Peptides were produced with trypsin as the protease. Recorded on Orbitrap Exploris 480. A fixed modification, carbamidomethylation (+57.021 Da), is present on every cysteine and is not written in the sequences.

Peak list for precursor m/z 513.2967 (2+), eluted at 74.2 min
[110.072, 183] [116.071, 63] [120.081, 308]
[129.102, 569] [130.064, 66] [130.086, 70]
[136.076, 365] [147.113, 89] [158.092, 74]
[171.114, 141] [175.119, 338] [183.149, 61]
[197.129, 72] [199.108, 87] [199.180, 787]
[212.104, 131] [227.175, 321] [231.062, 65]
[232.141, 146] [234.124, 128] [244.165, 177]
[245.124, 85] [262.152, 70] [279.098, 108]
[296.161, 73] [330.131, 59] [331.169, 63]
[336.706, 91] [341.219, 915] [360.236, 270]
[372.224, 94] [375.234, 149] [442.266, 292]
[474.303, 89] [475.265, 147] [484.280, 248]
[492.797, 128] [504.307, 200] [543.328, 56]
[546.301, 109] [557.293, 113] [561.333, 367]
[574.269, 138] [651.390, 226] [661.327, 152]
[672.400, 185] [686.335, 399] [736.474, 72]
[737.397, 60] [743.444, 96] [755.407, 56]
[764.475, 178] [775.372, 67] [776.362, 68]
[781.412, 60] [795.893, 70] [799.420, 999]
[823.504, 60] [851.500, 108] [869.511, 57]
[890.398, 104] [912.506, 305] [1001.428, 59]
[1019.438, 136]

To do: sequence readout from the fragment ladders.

The uncharged mass of the precursor at m/z 513.2967 (2+) is 1024.579 Da.

We read the y series from the C-terminus, starting from water plus a proton (19.018):
y1 147.113: +128.095 = K
y2 244.165: +97.052 = P
y3 341.219: +97.054 = P
y4 442.266: +101.047 = T
y5 557.293: +115.027 = D
y6 686.335: +129.042 = E
y7 799.420: +113.085 = L/I
y8 912.506: +113.086 = L/I
From the final y ion to the whole peptide (MH+): 113.08 = L/I

Result: ILLEDTPPK, 1024.580 Da (calculated). These steps cannot tell L from I.

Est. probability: 99%
Ion assignments: 147.113 [y1 +K]; 244.165 [y2 +P]; 341.219 [y3 +P]; 442.266 [y4 +T]; 557.293 [y5 +D]; 686.335 [y6 +E]; 799.420 [y7 +L]; 912.506 [y8 +L]; 227.175 [b2 +IL]; 129.102 [y1-H2O]; 130.086 [y1-NH3]; 781.412 [y7-H2O]; 199.180 [a2]; 296.161 [TPP internal]